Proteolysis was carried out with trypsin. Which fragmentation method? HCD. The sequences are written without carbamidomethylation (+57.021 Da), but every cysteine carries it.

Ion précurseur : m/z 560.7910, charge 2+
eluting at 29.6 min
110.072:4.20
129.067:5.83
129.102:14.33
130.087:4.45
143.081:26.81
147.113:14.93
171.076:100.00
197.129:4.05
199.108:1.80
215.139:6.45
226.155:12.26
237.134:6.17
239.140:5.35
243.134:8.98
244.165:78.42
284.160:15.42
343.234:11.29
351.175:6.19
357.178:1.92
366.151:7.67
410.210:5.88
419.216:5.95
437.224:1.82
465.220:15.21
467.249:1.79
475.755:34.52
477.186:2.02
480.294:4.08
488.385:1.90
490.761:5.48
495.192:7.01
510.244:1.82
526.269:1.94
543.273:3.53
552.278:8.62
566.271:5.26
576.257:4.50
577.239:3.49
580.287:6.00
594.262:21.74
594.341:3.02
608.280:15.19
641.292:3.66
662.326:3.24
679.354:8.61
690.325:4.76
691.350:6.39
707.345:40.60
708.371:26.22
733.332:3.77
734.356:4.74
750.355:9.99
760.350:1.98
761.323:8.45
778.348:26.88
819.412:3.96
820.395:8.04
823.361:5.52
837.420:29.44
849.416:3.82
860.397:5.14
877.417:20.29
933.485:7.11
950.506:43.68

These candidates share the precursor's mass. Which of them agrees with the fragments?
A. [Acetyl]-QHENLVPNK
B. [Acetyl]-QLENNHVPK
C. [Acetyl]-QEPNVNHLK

It is B, [Acetyl]-QLENNHVPK. The counts of b and y ions that match are 4 for A, 14 for B and 4 for C.

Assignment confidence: confident
Annotation:
mz,ion
110.072,immonium H
129.102,y1-18
130.087,y1-17
143.081,a1
147.113,y1
171.076,b1
197.129,int VP
215.139,int LE-28
226.155,y2-18
237.134,int HV
243.134,int LE
244.165,y2
284.160,b2
343.234,y3
351.175,int NHV
357.178,int LEN
366.151,int NNH
410.210,y7-18^2
419.216,y7^2
465.220,int NNHV
475.755,y8^2
480.294,y4
495.192,int ENNH
552.278,precursor-17^2
594.341,y5
641.292,b5
691.350,y6-17
750.355,a6
761.323,b6-17
778.348,b6
819.412,y7-18
820.395,y7-17
837.420,y7
849.416,a7
860.397,b7-17
877.417,b7
933.485,y8-17
950.506,y8